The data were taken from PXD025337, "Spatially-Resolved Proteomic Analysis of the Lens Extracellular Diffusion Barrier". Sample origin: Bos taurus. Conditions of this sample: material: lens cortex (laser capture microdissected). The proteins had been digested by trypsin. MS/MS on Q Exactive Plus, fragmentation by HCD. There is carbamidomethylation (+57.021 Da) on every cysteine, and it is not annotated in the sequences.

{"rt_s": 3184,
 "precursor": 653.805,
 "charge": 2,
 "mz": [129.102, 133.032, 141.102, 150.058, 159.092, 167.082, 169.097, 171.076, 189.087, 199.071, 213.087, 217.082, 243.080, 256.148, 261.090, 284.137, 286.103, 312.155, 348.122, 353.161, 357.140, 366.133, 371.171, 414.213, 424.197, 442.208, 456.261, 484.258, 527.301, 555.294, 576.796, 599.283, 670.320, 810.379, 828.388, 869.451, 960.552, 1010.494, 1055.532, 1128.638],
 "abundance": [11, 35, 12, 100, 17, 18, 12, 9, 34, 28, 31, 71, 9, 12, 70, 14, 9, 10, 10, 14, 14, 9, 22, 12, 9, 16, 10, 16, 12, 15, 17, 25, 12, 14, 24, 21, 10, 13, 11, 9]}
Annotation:
150.058: y1
366.133: y3
169.097: b2
442.208: b4
555.294: b5
670.320: b6
828.388: b8
261.090: y2-18
348.122: y3-18
424.197: b4-18
810.379: b8-18
1010.494: b10-18
141.102: a2
414.213: a4
527.301: a5
189.087: internal DT-28
199.071: internal DT-18
217.082: internal DT
353.161: internal PSW-18
371.171: internal PSW
484.258: internal PSWI
599.283: internal PSWID
159.092: imm(W)
Top candidate: APSWIDTGLSEM
Confidence: 0.99
Calculated mass: 1305.5911 Da
Share of listed intensity explained: 69%
Backbone bonds with an ion: 7 of 11
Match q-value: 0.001
From protein: Alpha-crystallin B chain (CRYAB, P02510)
Location: 57-68
Neutral mass: 1305.595 Da
Cleavage: one end was not made by the enzyme
Order not fixed by the main ion series: A1-P2, S3-W4, T7-G8, S10-E11